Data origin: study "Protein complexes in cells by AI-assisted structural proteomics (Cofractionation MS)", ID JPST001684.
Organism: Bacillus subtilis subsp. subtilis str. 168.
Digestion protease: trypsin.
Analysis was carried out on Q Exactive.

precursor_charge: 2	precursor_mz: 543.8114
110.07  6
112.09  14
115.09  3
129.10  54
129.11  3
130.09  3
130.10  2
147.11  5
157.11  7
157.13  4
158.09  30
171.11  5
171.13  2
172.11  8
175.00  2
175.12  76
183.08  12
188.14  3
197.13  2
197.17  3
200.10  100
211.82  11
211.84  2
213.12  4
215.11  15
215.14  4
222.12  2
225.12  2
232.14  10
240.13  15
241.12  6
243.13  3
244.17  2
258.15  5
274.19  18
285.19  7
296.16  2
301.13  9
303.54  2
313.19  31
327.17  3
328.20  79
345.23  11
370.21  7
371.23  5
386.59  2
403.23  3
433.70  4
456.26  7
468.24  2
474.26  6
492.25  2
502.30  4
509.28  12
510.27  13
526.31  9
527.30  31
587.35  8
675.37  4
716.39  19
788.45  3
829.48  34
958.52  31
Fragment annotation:
| m/z | ion |
|---|---|
| 112.09 | imm R-NH3 |
| 129.11 | imm R |
| 157.11 | y1-H2O |
| 158.09 | y1-NH3 |
| 175.12 | y1 |
| 240.13 | b2-H2O |
| 241.12 | b2-NH3 |
| 258.15 | b2 |
| 274.19 | y2 |
| 371.23 | b3 |
| 403.23 | y3 |
| 456.26 | y4-H2O |
| 474.26 | y4 |
| 587.35 | y5 |
| 716.39 | y6 |
| 829.48 | y7 |
| 958.52 | y8 |
Suggested sequence: KEIELAEVR
Estimated probability: 99%
Runners-up: none close
Formula: C47H83N13O16 | Explained intensity: 36% | Bond coverage: 8 of 8 | From protein: Uncharacterized protein YydD (yydD, Q45598) | Protein positions: 382-390 | Taxon: Bacillus subtilis